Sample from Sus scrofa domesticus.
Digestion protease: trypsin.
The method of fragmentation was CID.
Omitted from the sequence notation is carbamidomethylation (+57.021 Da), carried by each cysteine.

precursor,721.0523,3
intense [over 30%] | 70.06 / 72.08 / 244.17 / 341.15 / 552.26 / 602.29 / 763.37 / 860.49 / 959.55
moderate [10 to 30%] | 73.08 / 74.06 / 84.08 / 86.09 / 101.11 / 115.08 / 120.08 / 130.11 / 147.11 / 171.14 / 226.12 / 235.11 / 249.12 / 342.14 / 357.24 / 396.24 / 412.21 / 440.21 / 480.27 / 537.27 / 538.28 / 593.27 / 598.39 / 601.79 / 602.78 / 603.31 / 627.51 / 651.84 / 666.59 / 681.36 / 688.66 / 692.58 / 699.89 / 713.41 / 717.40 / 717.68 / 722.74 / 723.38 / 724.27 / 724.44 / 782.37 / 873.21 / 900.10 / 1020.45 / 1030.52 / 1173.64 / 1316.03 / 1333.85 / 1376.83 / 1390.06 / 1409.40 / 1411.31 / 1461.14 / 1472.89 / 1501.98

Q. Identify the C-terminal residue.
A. Residue: lysine (K).

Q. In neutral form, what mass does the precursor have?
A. Mass (neutral) 2160.135 Da, computed as (m/z − 1.00728) × 3.

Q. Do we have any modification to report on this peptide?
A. No, nothing to report.

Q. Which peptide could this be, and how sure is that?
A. VVNHSPEPQDVVFDIQIPK
How sure: 0.99

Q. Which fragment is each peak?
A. V immonium = 72.08, int. PQD = 341.15, b10++ = 552.26, P immonium = 70.06, y7 = 860.49, y2 = 244.17, b7 = 763.37, y8 = 959.55, b11++ = 601.79, L/I immonium = 86.09, y5 = 598.39, y12++ = 699.89, y1 = 147.11, int. PQ = 226.12, b14++ = 782.37, F immonium = 120.08, int. PQDV = 440.21, y1++ = 74.06, K-NH3 immonium = 84.08, b11-NH3++ = 593.27, y8++ = 480.27, V immonium isotope = 73.08, y10 = 1173.64, K immonium = 101.11, y6 = 713.41

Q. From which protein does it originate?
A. Inter-alpha-trypsin inhibitor heavy chain H2 (ITIH2, O02668), residues 83 to 101; number of other genes with the same peptide: 4.

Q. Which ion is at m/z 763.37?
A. m/z 763.37 corresponds to b7, i.e. the first 7 residues (VVNHSPE), charge 1+.

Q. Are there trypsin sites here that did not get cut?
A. Missed cleavages: none.

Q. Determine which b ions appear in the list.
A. b7, b10, b11 and b14.